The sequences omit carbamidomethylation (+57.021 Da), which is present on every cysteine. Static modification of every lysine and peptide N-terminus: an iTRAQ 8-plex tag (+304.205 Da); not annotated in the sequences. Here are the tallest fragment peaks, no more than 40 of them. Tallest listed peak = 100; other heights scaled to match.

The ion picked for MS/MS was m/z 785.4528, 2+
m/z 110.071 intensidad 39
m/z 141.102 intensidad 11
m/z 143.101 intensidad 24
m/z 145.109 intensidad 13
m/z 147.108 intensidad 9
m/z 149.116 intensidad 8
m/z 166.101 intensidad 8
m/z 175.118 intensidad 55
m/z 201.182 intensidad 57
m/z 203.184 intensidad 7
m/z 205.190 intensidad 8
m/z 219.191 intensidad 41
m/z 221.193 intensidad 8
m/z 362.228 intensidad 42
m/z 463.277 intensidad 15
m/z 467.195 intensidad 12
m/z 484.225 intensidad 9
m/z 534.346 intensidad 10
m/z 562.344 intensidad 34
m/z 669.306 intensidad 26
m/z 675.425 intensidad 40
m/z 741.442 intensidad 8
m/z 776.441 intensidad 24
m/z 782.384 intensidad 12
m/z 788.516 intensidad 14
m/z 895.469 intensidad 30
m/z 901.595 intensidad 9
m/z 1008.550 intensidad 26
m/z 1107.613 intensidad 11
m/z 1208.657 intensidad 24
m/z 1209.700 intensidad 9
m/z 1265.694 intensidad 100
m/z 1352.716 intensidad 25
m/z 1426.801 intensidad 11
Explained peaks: 175.118: y1; 362.228: b1; 675.425: b4; 110.071: Imm-H; 562.344: b3; 895.469: y8; 1008.550: y9; 669.306: y6; 1208.657: y11; 776.441: precursor-18^2; 463.277: b2; 788.516: b5; 782.384: y7; 467.195: y4-17; 1107.613: y10; 534.346: a3; 901.595: b6; 484.225: y4
Peptide call: GTVIIIANHGDR - 99%
Formula: C61[13C]7H116N21[15N]O20
Theoretical neutral mass: 1568.8941 Da
Precursor mass error: -2.0 ppm
Share of listed intensity explained: 55%
Bonds covered: 8 of 11
Observed mass: 1568.891 Da
Order not fixed by the main ion series: A7-N8, H9-D11

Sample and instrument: Peptides were produced with trypsin as the protease. The instrument used was Q Exactive.